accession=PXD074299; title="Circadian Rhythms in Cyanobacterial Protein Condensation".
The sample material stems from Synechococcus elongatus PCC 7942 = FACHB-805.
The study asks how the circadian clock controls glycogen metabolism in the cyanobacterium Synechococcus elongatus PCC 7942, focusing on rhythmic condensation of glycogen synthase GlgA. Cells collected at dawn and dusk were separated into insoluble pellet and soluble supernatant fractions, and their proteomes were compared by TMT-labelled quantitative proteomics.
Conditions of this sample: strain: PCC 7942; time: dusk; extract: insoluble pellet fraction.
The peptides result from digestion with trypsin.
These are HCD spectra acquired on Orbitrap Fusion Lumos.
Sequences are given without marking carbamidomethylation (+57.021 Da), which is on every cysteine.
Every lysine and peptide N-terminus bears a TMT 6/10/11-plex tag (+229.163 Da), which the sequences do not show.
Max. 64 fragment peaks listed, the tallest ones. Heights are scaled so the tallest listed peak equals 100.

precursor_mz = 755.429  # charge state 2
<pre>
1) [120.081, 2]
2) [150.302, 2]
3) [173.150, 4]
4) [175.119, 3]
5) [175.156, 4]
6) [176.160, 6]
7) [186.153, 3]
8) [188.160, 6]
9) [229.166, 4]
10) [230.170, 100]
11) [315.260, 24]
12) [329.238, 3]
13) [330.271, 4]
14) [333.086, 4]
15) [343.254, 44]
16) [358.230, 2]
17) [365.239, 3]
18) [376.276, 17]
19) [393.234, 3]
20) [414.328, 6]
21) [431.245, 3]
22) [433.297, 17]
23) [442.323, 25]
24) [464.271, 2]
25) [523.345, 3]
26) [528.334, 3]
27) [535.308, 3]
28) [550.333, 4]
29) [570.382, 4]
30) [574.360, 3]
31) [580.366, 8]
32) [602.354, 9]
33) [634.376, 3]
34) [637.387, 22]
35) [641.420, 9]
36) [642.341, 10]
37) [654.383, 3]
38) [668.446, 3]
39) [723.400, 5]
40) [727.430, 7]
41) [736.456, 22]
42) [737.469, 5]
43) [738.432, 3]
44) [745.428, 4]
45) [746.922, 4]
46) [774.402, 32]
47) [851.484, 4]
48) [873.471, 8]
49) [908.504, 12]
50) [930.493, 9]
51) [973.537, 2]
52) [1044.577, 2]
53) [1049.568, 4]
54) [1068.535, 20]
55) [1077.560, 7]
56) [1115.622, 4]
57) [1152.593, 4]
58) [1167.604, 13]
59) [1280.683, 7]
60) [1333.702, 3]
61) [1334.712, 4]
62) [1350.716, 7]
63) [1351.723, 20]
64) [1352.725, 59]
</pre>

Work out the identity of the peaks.
376.28 = y1 +K, 433.30 = y2 +G, 580.37 = y3 +F, 637.39 = y4 +G, 736.46 = y5 +V, 851.48 = y6 +D, 908.50 = y7 +G, 1068.54 = y8 +C, 1167.60 = y9 +V, 343.25 = b1 +L, 442.32 = b2 +V, 602.35 = b3 +C, 774.40 = b5 +GD, 873.47 = b6 +V, 930.49 = b7 +G, 1077.56 = b8 +F, 315.26 = a1, 414.33 = a2, 574.36 = a3, 1049.57 = a8, 746.92 = parent-NH3^2+, 333.09 = int CGD, 120.08 = immonium F, 230.17 = cleaved tag, 737.47 = y5 iso1

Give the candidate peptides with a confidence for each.
LVCGDVGFGK
Confidence: 99%
Probable second peptide in the scan: YAAVSQLSNLGR, 2+, precursor 754.43. Ions: 175.12 = y1, 464.27 = b2, 535.31 = b3, 634.38 = b4, 973.54 = y9, 1044.58 = y10, 1115.62 = y11